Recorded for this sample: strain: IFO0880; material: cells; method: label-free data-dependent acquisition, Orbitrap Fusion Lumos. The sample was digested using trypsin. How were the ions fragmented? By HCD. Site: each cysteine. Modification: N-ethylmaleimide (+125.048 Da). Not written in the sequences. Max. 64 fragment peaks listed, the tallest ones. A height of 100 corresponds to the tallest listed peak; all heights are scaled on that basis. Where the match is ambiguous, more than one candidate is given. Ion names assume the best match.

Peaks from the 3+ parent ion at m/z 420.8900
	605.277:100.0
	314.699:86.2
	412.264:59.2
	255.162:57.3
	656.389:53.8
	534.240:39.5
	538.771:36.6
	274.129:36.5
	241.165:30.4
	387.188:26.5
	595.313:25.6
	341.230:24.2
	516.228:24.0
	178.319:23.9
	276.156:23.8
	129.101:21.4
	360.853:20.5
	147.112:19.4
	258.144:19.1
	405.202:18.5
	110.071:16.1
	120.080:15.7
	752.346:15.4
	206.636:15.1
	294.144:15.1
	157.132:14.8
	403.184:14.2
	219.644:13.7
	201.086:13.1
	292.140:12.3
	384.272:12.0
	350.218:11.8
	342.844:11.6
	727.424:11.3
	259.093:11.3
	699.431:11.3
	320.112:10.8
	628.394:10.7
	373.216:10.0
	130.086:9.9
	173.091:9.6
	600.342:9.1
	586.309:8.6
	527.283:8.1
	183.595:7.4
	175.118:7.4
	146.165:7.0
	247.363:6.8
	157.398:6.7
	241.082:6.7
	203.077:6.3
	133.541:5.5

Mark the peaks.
{"y1": 147.112, "y2": 276.156, "y3": 405.202, "y4": 534.240, "y5": 605.277, "y6": 752.346, "y9++": 538.771, "y10++": 595.313, "b3": 341.230, "b4": 412.264, "b4++": 206.636, "b5++": 255.162, "b6": 656.389, "b7": 727.424, "y1-H2O": 129.101, "y1-NH3": 130.086, "y2-H2O": 258.144, "y3-H2O": 387.188, "y4-H2O": 516.228, "y10-H2O++": 586.309, "a2": 157.132, "a4": 384.272, "a6": 628.394, "a7": 699.431, "int(AE-CO)": 173.091, "int(AE)": 201.086, "int(EE-H2O)": 241.082, "int(EE)": 259.093, "immonium F": 120.080}

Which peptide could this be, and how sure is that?
#1 ALRAPFAEEEK	99%